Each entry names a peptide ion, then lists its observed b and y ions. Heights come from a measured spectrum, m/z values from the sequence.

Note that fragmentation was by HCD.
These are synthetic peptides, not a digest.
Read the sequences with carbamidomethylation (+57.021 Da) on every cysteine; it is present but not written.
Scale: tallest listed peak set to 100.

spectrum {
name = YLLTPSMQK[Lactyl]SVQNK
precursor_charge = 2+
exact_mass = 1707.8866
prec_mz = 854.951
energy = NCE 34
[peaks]
1218.6147; 100 <y(10)>
277.1547; 93 <b(2)>
609.8110; 34 <y(10)++>
575.3148; 24 <y(5)>
1319.6624; 20 <y(11)>
775.4308; 17 <y(6)>
261.1557; 16 <y(2)>
1121.5619; 15 <y(9)>
147.1128; 15 <y(1)>
390.2387; 14 <b(3)>
1320.6868; 12 <b(11)>
1034.5299; 11 <y(8)>
1432.7465; 11 <y(12)>
903.4894; 10 <y(7)>
488.2827; 9 <y(4)>
491.2864; 8 <b(4)>
389.2143; 8 <y(3)>
660.3348; 6 <y(11)++>
660.8470; 3 <b(11)++>
517.7686; 2 <y(8)++>
}

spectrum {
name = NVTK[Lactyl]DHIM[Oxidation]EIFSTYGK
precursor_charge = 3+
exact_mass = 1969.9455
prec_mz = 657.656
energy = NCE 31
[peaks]
879.4244; 100 <y(14)++>
944.4724; 63 <y(8)>
204.1343; 49 <y(2)>
214.1186; 46 <b(2)>
702.3457; 34 <y(6)>
367.1976; 32 <y(3)>
147.1128; 28 <y(1)>
555.2773; 25 <y(5)>
671.3290; 25 <y(11)++>
828.9005; 24 <y(13)++>
468.2453; 15 <y(4)>
728.8425; 14 <y(12)++>
912.9273; 11 <b(15)++>
815.4298; 7 <y(7)>
1204.5918; 6 <y(10)>
1091.5078; 6 <y(9)>
315.1663; 5 <b(3)>
884.4166; 5 <b(14)++>
258.1448; 4 <b(4)++>
708.8450; 3 <b(11)++>
630.3093; 3 <b(5)>
578.7688; 1 <b(9)++>
1341.6508; 1 <y(11)>
515.2824; 1 <b(4)>
}

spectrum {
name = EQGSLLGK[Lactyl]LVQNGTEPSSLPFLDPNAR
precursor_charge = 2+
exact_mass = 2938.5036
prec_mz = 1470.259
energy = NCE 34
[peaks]
457.2518; 100 <y(4)>
929.4839; 28 <y(8)>
1313.6848; 18 <y(12)>
572.2787; 6 <y(5)>
1600.7965; 5 <y(15)>
175.1190; 5 <y(1)>
1042.5680; 4 <y(9)>
1714.8395; 3 <y(16)>
885.4677; 3 <b(8)>
1941.9664; 3 <y(18)>
685.3515; 3 <b(7)>
685.3628; 3 <y(6)>
1442.7274; 3 <y(13)>
515.2460; 3 <b(5)>
1842.8981; 2 <y(17)>
1129.6000; 2 <y(10)>
998.5517; 2 <b(9)>
246.1561; 2 <y(2)>
258.1085; 2 <b(2)>
832.4312; 1 <y(7)>
1097.6201; 1 <b(10)>
}

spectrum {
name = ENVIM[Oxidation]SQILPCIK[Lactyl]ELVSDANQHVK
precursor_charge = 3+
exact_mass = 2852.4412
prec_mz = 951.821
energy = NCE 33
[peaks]
898.4377; 100 <y(8)>
244.0928; 89 <b(2)>
343.1612; 64 <b(3)>
997.5061; 62 <y(9)>
1239.6328; 47 <y(11)>
1110.5902; 40 <y(10)>
147.1128; 34 <y(1)>
696.3787; 30 <y(6)>
1439.7489; 26 <y(12)>
811.4057; 25 <y(7)>
383.2401; 24 <y(3)>
1172.0822; 22 <b(20)++>
1044.5394; 20 <b(9)>
931.4553; 15 <b(8)>
818.3713; 12 <b(7)>
1126.0912; 11 <y(19)++>
625.3416; 11 <y(5)>
1552.8330; 10 <y(13)>
246.1812; 7 <y(2)>
}

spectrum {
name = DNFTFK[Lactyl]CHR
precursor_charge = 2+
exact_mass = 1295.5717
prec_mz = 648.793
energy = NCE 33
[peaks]
230.0771; 100 <b(2)>
175.1190; 36 <y(1)>
312.1779; 21 <y(2)>
377.1456; 15 <b(3)>
478.1932; 8 <b(4)>
625.2617; 3 <b(5)>
825.3777; 2 <b(6)>
336.6660; 1 <y(4)++>
}

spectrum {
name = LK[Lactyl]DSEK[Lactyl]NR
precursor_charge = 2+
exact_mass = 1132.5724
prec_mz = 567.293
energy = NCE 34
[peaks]
820.3795; 100 <y(6)>
705.3526; 32 <y(5)>
1020.4956; 22 <y(7)>
314.2074; 12 <b(2)>
510.7515; 8 <y(7)++>
489.2780; 8 <y(3)>
618.3206; 6 <y(4)>
175.1190; 6 <y(1)>
429.2344; 5 <b(3)>
289.1619; 4 <y(2)>
645.3090; 1 <b(5)>
}

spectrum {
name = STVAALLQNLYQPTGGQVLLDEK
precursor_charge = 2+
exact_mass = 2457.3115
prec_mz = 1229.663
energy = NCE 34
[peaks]
1156.6208; 100 <y(11)>
617.3505; 43 <y(5)>
430.2296; 30 <b(5)>
543.3137; 29 <b(6)>
391.1823; 27 <y(3)>
276.1554; 24 <y(2)>
504.2664; 23 <y(4)>
359.1925; 22 <b(4)>
958.5098; 21 <y(17)++>
958.5204; 21 <y(9)>
1447.7427; 18 <y(13)>
1011.5833; 14 <b(10)>
716.4189; 13 <y(6)>
288.1554; 11 <b(3)>
901.4989; 11 <y(8)>
147.1128; 10 <y(1)>
1284.6794; 9 <y(12)>
1059.5681; 8 <y(10)>
656.3978; 7 <b(7)>
1560.8268; 6 <y(14)>
1674.8698; 5 <y(15)>
898.4993; 5 <b(9)>
844.4775; 4 <y(7)>
189.0870; 4 <b(2)>
784.4564; 3 <b(8)>
1802.9283; 2 <y(16)>
}

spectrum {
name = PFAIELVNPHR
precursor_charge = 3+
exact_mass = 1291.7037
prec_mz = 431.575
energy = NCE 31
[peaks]
409.2306; 100 <y(3)>
523.2736; 88 <y(4)>
558.2922; 50 <b(5)>
245.1284; 45 <b(2)>
175.1190; 42 <y(1)>
622.3420; 38 <y(5)>
205.1190; 37 <y(3)++>
671.3763; 32 <b(6)>
316.1656; 29 <b(3)>
262.1404; 26 <y(4)++>
429.2496; 26 <b(4)>
312.1779; 21 <y(2)>
864.4686; 19 <y(7)>
489.2800; 15 <y(8)++>
524.7985; 9 <y(9)++>
735.4260; 9 <y(6)>
368.2166; 6 <y(6)++>
311.6746; 4 <y(5)++>
598.3328; 2 <y(10)++>
977.5527; 2 <y(8)>
770.4447; 1 <b(7)>
1048.5898; 1 <y(9)>
}

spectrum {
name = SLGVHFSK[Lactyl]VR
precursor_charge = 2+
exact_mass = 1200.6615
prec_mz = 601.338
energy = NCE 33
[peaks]
845.4628; 100 <y(6)>
423.2350; 93 <y(6)++>
708.4039; 93 <y(5)>
258.1448; 49 <b(3)>
561.3355; 49 <y(4)>
1001.5527; 39 <y(8)>
501.2800; 36 <y(8)++>
175.1190; 23 <y(1)>
201.1234; 23 <b(2)>
494.2722; 13 <b(5)>
557.8220; 9 <y(9)++>
472.7693; 8 <y(7)++>
944.5312; 7 <y(7)>
641.3406; 6 <b(6)>
474.3035; 5 <y(3)>
274.1874; 4 <y(2)>
928.4887; 4 <b(8)>
357.2133; 3 <b(4)>
1027.5571; 3 <b(9)>
728.3726; 2 <b(7)>
1114.6367; 1 <y(9)>
}